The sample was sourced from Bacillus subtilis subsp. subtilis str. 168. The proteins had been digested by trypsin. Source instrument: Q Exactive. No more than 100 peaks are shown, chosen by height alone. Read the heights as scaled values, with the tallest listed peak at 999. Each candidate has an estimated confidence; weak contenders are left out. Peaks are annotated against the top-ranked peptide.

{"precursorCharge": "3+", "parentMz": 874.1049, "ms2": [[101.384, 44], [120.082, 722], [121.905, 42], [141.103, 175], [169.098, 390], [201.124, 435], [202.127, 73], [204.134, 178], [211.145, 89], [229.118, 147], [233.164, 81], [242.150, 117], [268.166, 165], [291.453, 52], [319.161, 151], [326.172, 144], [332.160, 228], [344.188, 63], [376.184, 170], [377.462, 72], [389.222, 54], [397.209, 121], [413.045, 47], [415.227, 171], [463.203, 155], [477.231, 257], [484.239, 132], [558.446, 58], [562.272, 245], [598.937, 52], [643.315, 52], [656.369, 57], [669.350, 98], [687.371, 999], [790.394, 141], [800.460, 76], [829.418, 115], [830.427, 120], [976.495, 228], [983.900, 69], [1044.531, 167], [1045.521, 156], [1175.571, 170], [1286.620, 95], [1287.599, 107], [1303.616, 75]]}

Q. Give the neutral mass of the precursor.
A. Computed: 2619.293 Da. Method: (m/z − 1.00728) × 3.

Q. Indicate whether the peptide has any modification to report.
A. Yes; deamidation on N22.

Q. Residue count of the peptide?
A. 24 amino acid residues.

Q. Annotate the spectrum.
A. 120.08 = immonium F, 141.10 = int. PA-CO, 169.10 = int. PA, 201.12 = a2, 202.13 = a2 13C, 204.13 = y2, 211.15 = int. LP, 229.12 = b2, 242.15 = int. IQ, 268.17 = int. VPA, 319.16 = y3, 326.17 = b3, 332.16 = int. PAY, 344.19 = y7++, 376.18 = y4, 389.22 = int. FIQ, 397.21 = b4, 463.20 = int. PAYM, 477.23 = y5, 484.24 = int. PLTGN(+0.98), 562.27 = int. PAYMV, 643.32 = y12-H2O++, 669.35 = y7-H2O, 687.37 = y7, 790.39 = b7, 800.46 = y8, 1044.53 = y10, 1175.57 = y11, 1286.62 = y12-NH3, 1303.62 = y12

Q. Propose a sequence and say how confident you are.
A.
  DLPAYMVPAVFIQMDELPLTGN(+0.98)GK | almost certain

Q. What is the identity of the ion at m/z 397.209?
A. The peak at m/z 397.209 belongs to b4, i.e. the first 4 residues (DLPA), charge 1+.

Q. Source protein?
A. Surfactin synthase subunit 1 (srfAA, P27206), residues 1966 to 1989.

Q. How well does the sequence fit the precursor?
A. Compared with the calculated m/z (874.1061), the error amounts to -1.4 ppm.